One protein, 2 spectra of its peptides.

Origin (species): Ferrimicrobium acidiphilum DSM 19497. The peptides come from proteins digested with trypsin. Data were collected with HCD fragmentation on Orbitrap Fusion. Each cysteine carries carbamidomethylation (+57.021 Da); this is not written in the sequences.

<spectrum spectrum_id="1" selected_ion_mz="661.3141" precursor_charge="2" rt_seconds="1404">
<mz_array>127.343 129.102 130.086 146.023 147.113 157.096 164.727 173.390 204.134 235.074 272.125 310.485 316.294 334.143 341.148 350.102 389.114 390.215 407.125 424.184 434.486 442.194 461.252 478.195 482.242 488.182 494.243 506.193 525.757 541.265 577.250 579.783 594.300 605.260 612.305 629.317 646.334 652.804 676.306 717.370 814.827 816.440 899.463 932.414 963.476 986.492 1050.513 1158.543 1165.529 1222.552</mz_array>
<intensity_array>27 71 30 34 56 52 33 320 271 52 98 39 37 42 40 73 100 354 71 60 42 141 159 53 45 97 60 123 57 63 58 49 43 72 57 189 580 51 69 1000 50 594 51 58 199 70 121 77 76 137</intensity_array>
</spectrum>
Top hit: VGDSM[+15.9949]VAGQAWGK
Certainty: 0.99
Interpreted peaks: y7 = 717.370 | y8 = 816.440 | y6 = 646.334 | y3 = 390.215 | y2 = 204.134 | y9 = 963.476 | prec-CH4SO²⁺ = 629.317 | y4 = 461.252 | b5-CH4SO = 442.194 | y12 = 1222.552 | b5 = 506.193 | y10 = 1050.513 | b3 = 272.125 | b5-H2O = 488.182 | y11 = 1165.529 | int DSM[+15.9949] = 350.102 | b6 = 605.260 | a2 = 129.102 | int GDSM[+15.9949] = 407.125 | b7 = 676.306 | b6-CH4SO = 541.265 | b10 = 932.414 | b7-CH4SO = 612.305 | y10²⁺ = 525.757 | y1 = 147.113 | a5 = 478.195 | b2 = 157.096 | int SM[+15.9949] = 235.074 | prec-NH3²⁺ = 652.804 | y9²⁺ = 482.242 | int SM[+15.9949]V = 334.143 | b4-H2O = 341.148 | y1-NH3 = 130.086

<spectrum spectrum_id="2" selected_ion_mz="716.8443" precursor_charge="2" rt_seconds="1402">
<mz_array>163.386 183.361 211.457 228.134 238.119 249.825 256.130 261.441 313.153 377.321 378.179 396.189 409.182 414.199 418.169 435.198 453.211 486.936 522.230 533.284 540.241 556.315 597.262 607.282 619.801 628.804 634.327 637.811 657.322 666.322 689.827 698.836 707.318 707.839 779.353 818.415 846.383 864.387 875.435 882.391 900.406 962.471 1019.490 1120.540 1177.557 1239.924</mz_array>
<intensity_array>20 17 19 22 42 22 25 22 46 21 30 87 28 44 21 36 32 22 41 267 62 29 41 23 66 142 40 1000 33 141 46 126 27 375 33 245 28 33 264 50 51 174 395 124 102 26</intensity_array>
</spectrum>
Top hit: TGPGTGSGPSTPGGFR
Certainty: 0.99
Interpreted peaks: y14²⁺ = 637.811 | y11 = 1019.490 | prec-H2O²⁺ = 707.839 | y5 = 533.284 | y9 = 875.435 | y8 = 818.415 | y10 = 962.471 | y14-H2O²⁺ = 628.804 | y15²⁺ = 666.322 | y12 = 1120.540 | y13 = 1177.557 | b5-H2O = 396.189 | b7-H2O = 540.241 | b11 = 900.406 | b11-H2O = 882.391 | b4 = 313.153 | b5 = 414.199 | b3-H2O = 238.119 | b8-H2O = 597.262 | y6 = 634.327 | y15-H2O²⁺ = 657.322 | b6-H2O = 453.211 | b3 = 256.130 | a3 = 228.134

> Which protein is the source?
Translation initiation factor IF-2 (infB, A0A0D8FYI4).

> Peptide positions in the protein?
TGPGTGSGPSTPGGFR (249-264), VGDSMVAGQAWGK (620-632).

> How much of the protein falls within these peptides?
29 of its 919 residues (3%).